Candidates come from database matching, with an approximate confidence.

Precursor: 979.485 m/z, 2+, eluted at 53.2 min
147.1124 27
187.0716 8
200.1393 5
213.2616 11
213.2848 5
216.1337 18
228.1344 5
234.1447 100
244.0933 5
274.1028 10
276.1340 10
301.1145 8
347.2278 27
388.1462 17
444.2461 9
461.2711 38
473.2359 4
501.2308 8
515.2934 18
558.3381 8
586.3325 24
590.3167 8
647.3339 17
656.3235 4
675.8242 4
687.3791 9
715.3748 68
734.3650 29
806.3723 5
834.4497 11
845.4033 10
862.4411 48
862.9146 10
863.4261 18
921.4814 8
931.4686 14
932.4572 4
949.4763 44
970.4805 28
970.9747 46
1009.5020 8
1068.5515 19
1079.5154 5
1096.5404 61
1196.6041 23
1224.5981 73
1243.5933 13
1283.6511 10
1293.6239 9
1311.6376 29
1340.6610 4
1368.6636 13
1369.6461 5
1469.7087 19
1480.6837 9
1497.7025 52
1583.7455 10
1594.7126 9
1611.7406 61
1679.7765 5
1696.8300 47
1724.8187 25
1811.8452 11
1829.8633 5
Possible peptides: {"RTGSLAEFSFQSGENISK": "almost certain"}
Mods: none
Monoisotopic mass: 1956.9541 Da
Backbone bonds with an ion: 13 of 17
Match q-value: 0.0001
Source protein: Jacalin-type lectin domain-containing protein (DPMN_032081, A0A9D4M163)
Residues: 99-116
Species: Dreissena polymorpha
Observed mass: 1956.955 Da
Peak identities: y1 (147.1124); internal GE (187.0716); internal NI-CO (200.1393); y2-H2O (216.1337); internal NI (228.1344); y2 (234.1447); internal EN (244.0933); internal SGE (274.1028); internal FQ (276.1340); internal GEN (301.1145); y3 (347.2278); internal SGEN (388.1462); y4-NH3 (444.2461); y4 (461.2711); b5 (515.2934); a6 (558.3381); b6 (586.3325); y5 (590.3167); y6 (647.3339); b12++ (656.3235); b13-H2O++ (675.8242); a7 (687.3791); b7 (715.3748); y7 (734.3650); b15++ (806.3723); a8 (834.4497); b8-NH3 (845.4033); b8 (862.4411); b16++ (862.9146); a9 (921.4814); b9-H2O (931.4686); b9-NH3 (932.4572); b9 (949.4763); p-H2O++ (970.4805); p-NH3++ (970.9747); y9 (1009.5020); a10 (1068.5515); b10-NH3 (1079.5154); b10 (1096.5404); a11 (1196.6041); b11 (1224.5981); y11 (1243.5933); b12-H2O (1293.6239); b12 (1311.6376); a13 (1340.6610); b13 (1368.6636); a14 (1469.7087); b14-NH3 (1480.6837); b14 (1497.7025); a15 (1583.7455); b15-NH3 (1594.7126); b15 (1611.7406); a16 (1696.8300); b16 (1724.8187); b17 (1811.8452)

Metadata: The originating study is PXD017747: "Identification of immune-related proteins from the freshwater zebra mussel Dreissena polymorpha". The sample is from Dreissena polymorpha. The digesting enzyme was trypsin. Spectra from Q Exactive HF.